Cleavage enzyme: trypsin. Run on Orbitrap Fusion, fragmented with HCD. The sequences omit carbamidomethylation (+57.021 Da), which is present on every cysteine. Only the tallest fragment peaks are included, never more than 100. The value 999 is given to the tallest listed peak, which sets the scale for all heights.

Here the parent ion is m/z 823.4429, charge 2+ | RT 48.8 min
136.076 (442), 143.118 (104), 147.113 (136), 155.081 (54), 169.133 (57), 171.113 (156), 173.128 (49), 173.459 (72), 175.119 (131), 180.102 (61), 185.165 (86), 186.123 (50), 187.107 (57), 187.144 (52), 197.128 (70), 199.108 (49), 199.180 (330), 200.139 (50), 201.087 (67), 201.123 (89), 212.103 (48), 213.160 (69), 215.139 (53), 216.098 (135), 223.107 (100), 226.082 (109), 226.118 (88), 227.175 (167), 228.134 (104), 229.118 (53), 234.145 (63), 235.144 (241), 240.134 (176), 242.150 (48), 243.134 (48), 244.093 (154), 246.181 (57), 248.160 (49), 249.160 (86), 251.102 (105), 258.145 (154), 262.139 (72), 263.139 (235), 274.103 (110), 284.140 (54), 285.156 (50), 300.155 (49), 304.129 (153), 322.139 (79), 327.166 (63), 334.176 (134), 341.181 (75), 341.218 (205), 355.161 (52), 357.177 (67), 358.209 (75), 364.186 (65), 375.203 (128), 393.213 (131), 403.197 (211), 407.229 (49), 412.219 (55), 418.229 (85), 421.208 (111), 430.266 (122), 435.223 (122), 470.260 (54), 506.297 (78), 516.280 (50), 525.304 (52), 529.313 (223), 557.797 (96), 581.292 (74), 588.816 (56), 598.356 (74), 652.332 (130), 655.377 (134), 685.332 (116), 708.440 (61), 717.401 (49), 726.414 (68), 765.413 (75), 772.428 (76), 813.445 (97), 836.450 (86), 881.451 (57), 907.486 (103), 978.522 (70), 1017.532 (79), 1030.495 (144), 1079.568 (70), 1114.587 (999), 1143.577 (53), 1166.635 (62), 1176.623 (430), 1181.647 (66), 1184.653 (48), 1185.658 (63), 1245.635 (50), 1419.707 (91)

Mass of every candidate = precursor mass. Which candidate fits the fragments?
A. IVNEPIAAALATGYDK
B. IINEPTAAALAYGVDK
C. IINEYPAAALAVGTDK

B

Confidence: 99%
Fragment ions:
136.076 imm(Y)
147.113 y1+
199.180 a2+
227.175 b2+
262.139 y2+
341.181 int PTAA
341.218 b3+
357.177 int INE
412.219 int PTAAA
418.229 y4+
470.260 b4+
525.304 int PTAAAL
581.292 y5+
588.816 y12++
652.332 y6+
765.413 y7+
836.450 y8+
907.486 y9+
978.522 y10+
1079.568 y11+
1176.623 y12+
1419.707 y14+